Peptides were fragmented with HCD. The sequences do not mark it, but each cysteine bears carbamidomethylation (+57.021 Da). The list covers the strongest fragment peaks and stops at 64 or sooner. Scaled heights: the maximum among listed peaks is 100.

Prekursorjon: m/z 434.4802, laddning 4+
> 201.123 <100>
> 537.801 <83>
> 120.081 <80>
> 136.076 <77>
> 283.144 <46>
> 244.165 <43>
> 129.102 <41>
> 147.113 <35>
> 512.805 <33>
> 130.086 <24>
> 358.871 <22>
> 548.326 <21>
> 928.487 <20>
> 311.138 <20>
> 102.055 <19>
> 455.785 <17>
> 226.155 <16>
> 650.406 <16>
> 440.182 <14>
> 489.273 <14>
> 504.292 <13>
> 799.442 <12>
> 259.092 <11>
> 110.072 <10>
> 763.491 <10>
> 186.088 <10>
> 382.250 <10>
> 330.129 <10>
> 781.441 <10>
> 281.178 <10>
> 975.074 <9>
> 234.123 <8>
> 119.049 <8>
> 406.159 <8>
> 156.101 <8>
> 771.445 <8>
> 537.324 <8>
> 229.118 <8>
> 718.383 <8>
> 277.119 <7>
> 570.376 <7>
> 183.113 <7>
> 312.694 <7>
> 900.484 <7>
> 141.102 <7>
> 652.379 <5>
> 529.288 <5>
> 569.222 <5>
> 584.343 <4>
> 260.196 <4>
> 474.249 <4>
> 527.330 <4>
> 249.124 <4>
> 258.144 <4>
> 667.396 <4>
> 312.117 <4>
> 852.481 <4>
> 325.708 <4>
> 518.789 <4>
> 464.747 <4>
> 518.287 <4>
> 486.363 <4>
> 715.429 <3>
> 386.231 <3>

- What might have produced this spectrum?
  YFEEAANFLLRHPK
ID confidence: almost certain, 99%

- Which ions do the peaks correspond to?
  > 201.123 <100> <unknown>
> 537.801 <83> <unknown>
> 120.081 <80> <Imm-F>
> 136.076 <77> <Imm-Y>
> 283.144 <46> <a2>
> 244.165 <43> <y2>
> 129.102 <41> <y1-H2O>
> 147.113 <35> <y1>
> 512.805 <33> <y8 2+>
> 130.086 <24> <y1-NH3>
> 358.871 <22> <unknown>
> 548.326 <21> <y9 2+>
> 928.487 <20> <unknown>
> 311.138 <20> <b2>
> 102.055 <19> <Imm-E>
> 455.785 <17> <y7 2+>
> 226.155 <16> <y2-H2O>
> 650.406 <16> <y5>
> 440.182 <14> <b3>
> 489.273 <14> <unknown>
> 504.292 <13> <y8-NH3 2+>
> 799.442 <12> <unknown>
> 259.092 <11> <internal-EE>
> 110.072 <10> <Imm-H>
> 763.491 <10> <y6>
> 186.088 <10> <internal-AN>
> 382.250 <10> <y6 2+>
> 330.129 <10> <internal-EEA>
> 781.441 <10> <unknown>
> 281.178 <10> <unknown>
> 975.074 <9> <unknown>
> 234.123 <8> <unknown>
> 119.049 <8> <unknown>
> 406.159 <8> <internal-FEE>
> 156.101 <8> <unknown>
> 771.445 <8> <unknown>
> 537.324 <8> <y4>
> 229.118 <8> <unknown>
> 718.383 <8> <unknown>
> 277.119 <7> <internal-FE>
> 570.376 <7> <unknown>
> 183.113 <7> <unknown>
> 312.694 <7> <unknown>
> 900.484 <7> <unknown>
> 141.102 <7> <unknown>
> 652.379 <5> <unknown>
> 529.288 <5> <unknown>
> 569.222 <5> <b4>
> 584.343 <4> <unknown>
> 260.196 <4> <unknown>
> 474.249 <4> <unknown>
> 527.330 <4> <unknown>
> 249.124 <4> <internal-FE-CO>
> 258.144 <4> <unknown>
> 667.396 <4> <unknown>
> 312.117 <4> <internal-EEA-H2O>
> 852.481 <4> <unknown>
> 325.708 <4> <y5 2+>
> 518.789 <4> <unknown>
> 464.747 <4> <unknown>
> 518.287 <4> <unknown>
> 486.363 <4> <unknown>
> 715.429 <3> <unknown>
> 386.231 <3> <unknown>

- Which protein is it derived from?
  Bile acid-CoA:amino acid N-acyltransferase (BAAT, Q14032), residues 210 to 223.

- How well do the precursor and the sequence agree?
  We calculate m/z 434.4795, so the error is +1.6 ppm.

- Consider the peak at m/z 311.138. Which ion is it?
  Identity of m/z 311.138: b2 - the first 2 residues (YF), charge 1+.

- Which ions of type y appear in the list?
  y1, y2, y4, y5, y6, y7, y8 and y9.